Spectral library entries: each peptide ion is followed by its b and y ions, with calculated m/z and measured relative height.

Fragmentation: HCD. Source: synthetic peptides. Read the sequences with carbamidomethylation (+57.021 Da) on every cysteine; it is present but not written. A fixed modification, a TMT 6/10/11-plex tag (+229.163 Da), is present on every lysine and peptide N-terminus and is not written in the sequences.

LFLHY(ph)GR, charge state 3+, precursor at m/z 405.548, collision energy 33
175.119	9	y1
232.140	18	y2
306.618	68	y4²⁺
343.254	61	b1
363.160	6	y5²⁺
370.736	7	b4²⁺
436.694	6	y6²⁺
475.170	91	y3
490.323	100	b2
492.251	4	b5²⁺
520.762	3	b6²⁺
603.407	50	b3
612.229	52	y4
725.313	7	y5
740.466	2	b4
872.381	3	y6

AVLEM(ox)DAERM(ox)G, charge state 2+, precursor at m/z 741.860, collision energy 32
223.075	15	y2
301.207	83	b1
379.176	27	y3
400.276	86	b2
508.218	4	y4
513.360	62	b3
579.255	100	y5
630.826	51	b9²⁺
642.402	83	b4
694.282	10	y6
704.344	7	b10²⁺
789.438	11	b5
841.318	10	y7
904.465	65	b6
970.360	7	y8
975.502	14	b7
1083.445	10	y9
1104.544	28	b8
1182.513	11	y10

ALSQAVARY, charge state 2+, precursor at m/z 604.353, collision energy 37
182.081	5	y1
301.207	30	b1
338.182	4	y2
409.219	5	y3
414.291	21	b2
501.323	16	b3
508.288	4	y4
513.817	20	b8²⁺
579.325	9	y5
629.382	54	b4
700.419	100	b5
707.383	8	y6
794.416	25	y7
799.488	35	b6
870.525	21	b7
907.500	30	y8

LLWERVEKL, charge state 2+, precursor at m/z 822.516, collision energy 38
343.254	100	b1
437.290	26	y5²⁺
456.338	72	b2
464.284	7	b5²⁺
489.360	48	y2
501.811	7	y6²⁺
578.340	13	b7²⁺
594.851	11	y7²⁺
618.402	24	y3
642.418	26	b3
651.393	11	y8²⁺
717.471	30	y4
756.969	43	b8²⁺
771.460	30	b4
873.572	24	y5
927.561	17	b5
1002.615	9	y6
1026.630	4	b6
1155.672	30	b7
1188.694	22	y7
1301.778	33	y8

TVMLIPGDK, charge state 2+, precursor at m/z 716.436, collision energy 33
323.192	1	y4²⁺
331.218	23	b1
376.276	49	y1
430.286	24	b2
548.324	4	y3
561.327	32	b3
645.377	100	y4
674.411	52	b4
758.461	13	y5
787.495	38	b5
871.545	5	y6
1002.586	5	y7
1056.596	4	b8
1101.654	3	y8

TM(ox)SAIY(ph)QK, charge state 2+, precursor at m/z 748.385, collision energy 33
331.218	81	b1
376.276	100	y1
478.253	39	b2
504.334	31	y2
565.285	34	b3
636.322	42	b4
747.364	79	y3
860.448	50	y4
931.485	56	y5
992.436	10	b6
1018.517	54	y6
1120.495	17	b7
1165.553	12	y7

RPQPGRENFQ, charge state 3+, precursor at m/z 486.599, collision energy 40
147.076	100	y1
193.639	34	b1²⁺
242.166	8	b2²⁺
294.145	34	y2
306.195	29	b3²⁺
354.721	5	b4²⁺
383.232	32	b5²⁺
386.271	21	b1
424.206	8	y7²⁺
461.283	8	b6²⁺
483.324	76	b2
525.804	18	b7²⁺
536.762	3	y9²⁺
582.825	16	b8²⁺
611.383	8	b3
750.353	11	y6
765.457	3	b5
847.406	53	y7
1072.517	21	y9

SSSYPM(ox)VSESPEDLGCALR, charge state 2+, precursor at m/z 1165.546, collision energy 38
175.119	29	y1
288.203	5	y2
317.202	28	b1
359.240	7	y3
404.234	31	b2
491.266	95	b3
519.271	3	y4
559.269	3	y10²⁺
576.292	10	y5
654.330	74	b4
689.376	100	y6
751.382	6	b5
804.403	12	y7
898.418	5	b6
997.486	2	b7
1030.499	16	y9
1084.518	1	b8
1117.531	15	y10
1213.561	1	b9
1246.573	5	y11
1300.593	2	b10
1333.605	9	y12
1432.674	3	y13
1579.709	1	y14

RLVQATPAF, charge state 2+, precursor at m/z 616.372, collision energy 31
166.086	8	y1
237.123	9	y2
334.176	63	y3
363.745	7	b4²⁺
386.271	4	b1
399.263	15	b5²⁺
435.224	8	y4
449.787	66	b6²⁺
498.314	20	b7²⁺
533.832	74	b8²⁺
598.424	6	b3
726.482	12	b4
797.519	19	b5
898.567	100	b6
1066.657	9	b8